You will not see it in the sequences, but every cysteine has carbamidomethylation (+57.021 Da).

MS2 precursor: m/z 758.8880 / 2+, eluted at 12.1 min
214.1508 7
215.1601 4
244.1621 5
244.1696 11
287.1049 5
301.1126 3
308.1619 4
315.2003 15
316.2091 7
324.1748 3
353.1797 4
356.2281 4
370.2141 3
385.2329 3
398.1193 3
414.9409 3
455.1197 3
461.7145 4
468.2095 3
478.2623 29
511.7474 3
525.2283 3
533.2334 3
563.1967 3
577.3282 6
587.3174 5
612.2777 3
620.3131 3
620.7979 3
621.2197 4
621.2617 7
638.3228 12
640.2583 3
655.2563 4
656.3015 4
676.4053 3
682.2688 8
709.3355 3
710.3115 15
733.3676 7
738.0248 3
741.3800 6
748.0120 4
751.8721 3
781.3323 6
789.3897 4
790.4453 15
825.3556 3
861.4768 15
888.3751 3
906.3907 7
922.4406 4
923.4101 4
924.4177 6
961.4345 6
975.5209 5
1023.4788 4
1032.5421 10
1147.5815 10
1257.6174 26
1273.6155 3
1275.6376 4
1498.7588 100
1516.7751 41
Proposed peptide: QIQDGNANVVYAPK - confident, 99%
PTMs: none
Elemental formula: C66H105N19O22
Matched intensity: 49%
Cleavages seen: 11 of 13
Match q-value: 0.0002
Organism: Akkermansia muciniphila
Neutral mass: 1515.761 Da
Order not fixed by the main ion series: Q1-I2, P13-K14
Ion assignments: parent at 1516.7751, y4 at 478.2623, y12-H2O at 1257.6174, b7-NH3 at 710.3115, y8 at 861.4768, y7 at 790.4453, y3 at 315.2003, y12++ at 638.3228, y10 at 1032.5421, y11 at 1147.5815, a2 at 214.1508, y5 at 577.3282, y2 at 244.1621, y9 at 975.5209, b9-H2O at 922.4406, b3-NH3 at 353.1797, b9-NH3 at 923.4101, y12 at 1275.6376, b6 at 656.3015, y6 at 676.4053, b3 at 370.2141, internal QDG at 301.1126, b7-H2O at 709.3355, b12 at 1273.6155, b4-NH3 at 468.2095, b5-NH3 at 525.2283

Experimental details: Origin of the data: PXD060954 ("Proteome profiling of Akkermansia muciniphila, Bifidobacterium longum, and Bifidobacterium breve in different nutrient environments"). Source species: Akkermansia muciniphila ATCC BAA-835. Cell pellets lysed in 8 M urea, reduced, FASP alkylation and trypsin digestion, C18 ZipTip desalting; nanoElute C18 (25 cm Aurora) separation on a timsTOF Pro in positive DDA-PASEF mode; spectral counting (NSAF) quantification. Sample details: strain: ATCC BAA-835; treatment: monoculture; medium: BHI base medium; material: cell pellet; time: 24 h. The protease here was trypsin. Instrument used: timsTOF Pro.